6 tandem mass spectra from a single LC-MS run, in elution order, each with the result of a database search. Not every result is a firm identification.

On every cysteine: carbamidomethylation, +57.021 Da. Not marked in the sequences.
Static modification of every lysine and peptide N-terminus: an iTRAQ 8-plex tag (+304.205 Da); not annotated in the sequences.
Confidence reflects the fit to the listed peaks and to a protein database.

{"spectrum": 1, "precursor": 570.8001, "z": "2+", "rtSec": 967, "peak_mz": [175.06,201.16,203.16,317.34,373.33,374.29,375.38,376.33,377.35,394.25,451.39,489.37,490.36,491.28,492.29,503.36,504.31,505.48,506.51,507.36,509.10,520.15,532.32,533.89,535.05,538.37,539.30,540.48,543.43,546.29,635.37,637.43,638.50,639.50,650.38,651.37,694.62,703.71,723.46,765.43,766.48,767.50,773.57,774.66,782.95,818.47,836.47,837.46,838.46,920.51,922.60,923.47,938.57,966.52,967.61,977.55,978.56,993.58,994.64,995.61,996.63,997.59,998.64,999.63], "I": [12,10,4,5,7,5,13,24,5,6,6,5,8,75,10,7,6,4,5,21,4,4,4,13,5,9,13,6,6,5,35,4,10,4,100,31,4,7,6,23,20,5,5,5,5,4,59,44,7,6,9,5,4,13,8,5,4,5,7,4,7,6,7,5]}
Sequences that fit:
1. ADFQAER, fairly high, 85%
2. other, very low, 15%
Theoretical neutral mass: 1139.5878 Da
Error: -1.9 ppm
Intensity explained: 47%
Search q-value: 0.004
Source protein: NF-kappa-B essential modulator (Ikbkg, Q6TMG5)
Neutral mass: 1139.586 Da
Order not fixed by the main ion series: A5-E6
What each peak is: y1 = 175.06; y3 = 375.38; b1 = 376.33; b1 isotope = 377.35; b2 = 491.28; b2 isotope = 492.29; y4 = 503.36; b3 = 638.50; b3 isotope = 639.50; y5 = 650.38; y5 isotope = 651.37; y6 = 765.43; b4 = 766.48; b4 isotope = 767.50; a6 = 938.57; b6 = 966.52; b6 isotope = 967.61

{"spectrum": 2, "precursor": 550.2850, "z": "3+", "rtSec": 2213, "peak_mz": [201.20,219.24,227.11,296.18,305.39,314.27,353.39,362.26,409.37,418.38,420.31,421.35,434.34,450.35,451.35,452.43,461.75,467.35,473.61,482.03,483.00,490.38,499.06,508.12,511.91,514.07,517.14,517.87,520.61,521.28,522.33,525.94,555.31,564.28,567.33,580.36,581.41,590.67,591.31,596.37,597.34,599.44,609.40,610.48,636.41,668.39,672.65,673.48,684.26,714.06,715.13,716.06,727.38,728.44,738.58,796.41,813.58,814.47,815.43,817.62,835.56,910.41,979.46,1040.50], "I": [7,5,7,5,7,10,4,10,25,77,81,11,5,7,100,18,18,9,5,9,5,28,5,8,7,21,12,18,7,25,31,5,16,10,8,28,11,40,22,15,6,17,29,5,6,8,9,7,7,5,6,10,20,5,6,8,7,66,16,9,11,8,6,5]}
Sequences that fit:
1. DFCSPESAK, high, 99%
Theoretical neutral mass: 1647.8388 Da
Error: -3.4 ppm
Intensity explained: 61%
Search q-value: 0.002
Source protein: DNA helicase B (Helb, D4AAN8)
Neutral mass: 1647.833 Da
Order not fixed by the main ion series: none
What each peak is: y3 2+ = 305.39; y5-H2O 2+ = 409.37; y5 2+ = 418.38; b1 = 420.31; b1 isotope = 421.35; y1-NH3 = 434.34; y1 = 451.35; y1 isotope = 452.43; y6 2+ = 461.75; b6-H2O 2+ = 511.91; y2 = 522.33; b7-H2O 2+ = 555.31; b7 2+ = 564.28; b2 = 567.33; b8-H2O 2+ = 590.67; y3 = 609.40; y3 isotope = 610.48; b3 = 727.38; b3 isotope = 728.44; y4 = 738.58; b4-H2O = 796.41; b4 = 814.47; b4 isotope = 815.43; y5 = 835.56; b6 = 1040.50

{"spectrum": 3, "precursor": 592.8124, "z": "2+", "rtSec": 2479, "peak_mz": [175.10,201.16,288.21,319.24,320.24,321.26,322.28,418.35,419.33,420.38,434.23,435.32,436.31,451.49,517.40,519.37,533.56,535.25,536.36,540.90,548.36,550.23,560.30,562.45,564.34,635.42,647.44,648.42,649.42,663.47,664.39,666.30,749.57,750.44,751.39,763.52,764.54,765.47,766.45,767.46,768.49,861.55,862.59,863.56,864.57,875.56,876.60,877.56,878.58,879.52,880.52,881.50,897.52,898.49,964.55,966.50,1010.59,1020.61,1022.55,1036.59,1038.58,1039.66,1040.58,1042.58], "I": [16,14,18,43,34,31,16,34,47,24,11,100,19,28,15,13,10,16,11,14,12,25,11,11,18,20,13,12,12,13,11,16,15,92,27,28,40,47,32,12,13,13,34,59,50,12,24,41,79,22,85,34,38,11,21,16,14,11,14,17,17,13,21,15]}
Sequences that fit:
1. NSEDFLR, medium, 65%
2. other, very low, 35%
Neutral mass: 1183.610 Da
What each peak is: y1 = 175.10; y2 = 288.21; y3-NH3 = 418.35; b1 = 419.33; y3 = 435.32; y3 isotope = 436.31; y4 = 550.23; b3 = 635.42; b4 = 750.44; b4 isotope = 751.39; y6 = 766.45; y6 isotope = 767.46; b5 = 897.52; b5 isotope = 898.49; b6 = 1010.59

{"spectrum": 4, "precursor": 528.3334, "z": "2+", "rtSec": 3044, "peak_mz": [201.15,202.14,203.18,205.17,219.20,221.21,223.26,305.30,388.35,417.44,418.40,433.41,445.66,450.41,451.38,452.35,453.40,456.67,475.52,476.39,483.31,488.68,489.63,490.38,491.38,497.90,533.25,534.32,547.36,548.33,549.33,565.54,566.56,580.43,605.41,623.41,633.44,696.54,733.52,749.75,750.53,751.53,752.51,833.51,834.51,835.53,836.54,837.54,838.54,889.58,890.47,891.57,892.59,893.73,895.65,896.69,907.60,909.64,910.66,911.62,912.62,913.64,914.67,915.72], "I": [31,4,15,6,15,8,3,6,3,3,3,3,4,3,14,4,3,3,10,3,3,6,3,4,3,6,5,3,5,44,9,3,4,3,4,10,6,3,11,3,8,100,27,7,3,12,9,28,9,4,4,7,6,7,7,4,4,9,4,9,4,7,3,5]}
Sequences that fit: no confident match
Neutral mass: 1054.652 Da

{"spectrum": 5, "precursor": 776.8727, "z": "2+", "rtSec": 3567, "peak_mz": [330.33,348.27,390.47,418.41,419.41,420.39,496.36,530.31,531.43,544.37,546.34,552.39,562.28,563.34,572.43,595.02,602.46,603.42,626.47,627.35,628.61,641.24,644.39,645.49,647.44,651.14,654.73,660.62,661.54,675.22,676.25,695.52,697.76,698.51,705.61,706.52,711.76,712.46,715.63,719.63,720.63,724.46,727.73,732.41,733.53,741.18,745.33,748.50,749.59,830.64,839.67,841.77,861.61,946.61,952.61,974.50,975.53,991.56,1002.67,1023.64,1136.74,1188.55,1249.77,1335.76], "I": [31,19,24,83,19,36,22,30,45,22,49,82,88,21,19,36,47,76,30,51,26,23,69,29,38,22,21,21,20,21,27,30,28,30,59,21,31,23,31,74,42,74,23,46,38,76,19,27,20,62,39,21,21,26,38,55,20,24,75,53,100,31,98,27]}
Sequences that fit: not identified
Neutral mass: 1551.731 Da

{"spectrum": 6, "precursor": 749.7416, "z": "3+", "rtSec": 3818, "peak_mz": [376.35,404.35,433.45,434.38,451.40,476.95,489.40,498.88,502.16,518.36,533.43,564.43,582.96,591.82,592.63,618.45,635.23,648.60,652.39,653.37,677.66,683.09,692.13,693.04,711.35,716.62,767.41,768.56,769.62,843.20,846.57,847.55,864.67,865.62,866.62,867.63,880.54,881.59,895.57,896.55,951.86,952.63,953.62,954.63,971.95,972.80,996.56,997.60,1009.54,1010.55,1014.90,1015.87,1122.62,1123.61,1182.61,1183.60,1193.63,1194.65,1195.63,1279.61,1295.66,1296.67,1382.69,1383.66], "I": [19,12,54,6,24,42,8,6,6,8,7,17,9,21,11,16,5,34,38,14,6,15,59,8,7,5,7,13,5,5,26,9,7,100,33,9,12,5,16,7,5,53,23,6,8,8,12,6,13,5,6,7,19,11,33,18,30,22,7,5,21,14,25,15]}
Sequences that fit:
1. SNM[Oxidation]PKLGSRSGFGER, low, 55%
2. other, low, 45%
Neutral mass: 2246.203 Da
What each peak is: y9 2+ = 476.95; b2-NH3 = 489.40; y10 2+ = 533.43; b5 2+ = 591.82; b6 2+ = 648.60; y6 = 652.39; b14 3+ = 692.13; y8 = 895.57; y8 isotope = 896.55; y9 = 952.63; y9 isotope = 953.62; b13 2+ = 972.80; b5 = 1182.61; b5 isotope = 1183.60; b6 = 1295.66; b6 isotope = 1296.67

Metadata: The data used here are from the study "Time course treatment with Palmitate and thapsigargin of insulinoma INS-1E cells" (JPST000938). The origin of the sample is Rattus rattus. Sample conditions: material: INS-1E insulinoma cells; strain: INS-1E. enzyme=trypsin. Data were collected with CID fragmentation on LTQ Orbitrap Velos. Fragment tolerance: 0.5 m/z.